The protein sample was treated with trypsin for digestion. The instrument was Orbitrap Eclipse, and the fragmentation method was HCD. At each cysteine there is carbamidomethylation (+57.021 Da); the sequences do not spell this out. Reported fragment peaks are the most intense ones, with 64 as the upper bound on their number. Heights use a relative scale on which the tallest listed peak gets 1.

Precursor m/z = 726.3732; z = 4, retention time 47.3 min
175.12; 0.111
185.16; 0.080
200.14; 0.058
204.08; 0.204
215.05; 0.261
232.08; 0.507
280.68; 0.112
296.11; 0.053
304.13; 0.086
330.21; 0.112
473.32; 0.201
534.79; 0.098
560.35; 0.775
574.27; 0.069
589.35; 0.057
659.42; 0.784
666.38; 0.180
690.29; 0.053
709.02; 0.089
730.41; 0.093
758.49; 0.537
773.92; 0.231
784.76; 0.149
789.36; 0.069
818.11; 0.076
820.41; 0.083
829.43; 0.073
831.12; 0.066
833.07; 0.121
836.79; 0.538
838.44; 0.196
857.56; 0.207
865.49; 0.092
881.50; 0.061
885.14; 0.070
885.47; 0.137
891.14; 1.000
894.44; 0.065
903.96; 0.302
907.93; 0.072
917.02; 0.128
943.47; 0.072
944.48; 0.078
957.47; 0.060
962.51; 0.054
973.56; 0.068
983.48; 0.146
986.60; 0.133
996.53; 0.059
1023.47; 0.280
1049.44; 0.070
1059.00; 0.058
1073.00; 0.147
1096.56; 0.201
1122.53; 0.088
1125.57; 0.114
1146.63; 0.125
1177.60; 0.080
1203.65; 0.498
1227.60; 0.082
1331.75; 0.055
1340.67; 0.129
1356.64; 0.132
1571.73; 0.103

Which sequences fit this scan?
ACYGVLRYIMESGAKGCEVVVSGKLR, confident, 99%

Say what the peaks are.
891.14: y24^3 | 659.42: y6 | 560.35: y5 | 836.79: y23^3 | 758.49: y7 | 232.08: b2 | 1203.65: y11 | 903.96: y17^2 | 1023.47: b18^2 | 773.92: y15^2 | 857.56: y8 | 204.08: a2 | 1096.56: b9 | 473.32: y4 | 838.44: y16^2 | 666.38: y12^2 | 784.76: y21^3 | 1073.00: b19^2 | 983.48: b8 | 986.60: y9 | 1356.64: b11 | 1146.63: y10 | 330.21: y6^2 | 280.68: y5^2 | 175.12: y1 | 1571.73: b14 | 730.41: y14^2 | 1122.53: b20^2 | 820.41: b7 | 1227.60: b10 | 944.48: y25^3 | 829.43: y16-H2O^2 | 200.14: y3-NH3^2 | 1331.75: y12

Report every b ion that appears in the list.
b2, b7, b8, b9, b10, b11, b14, b18, b19 and b20.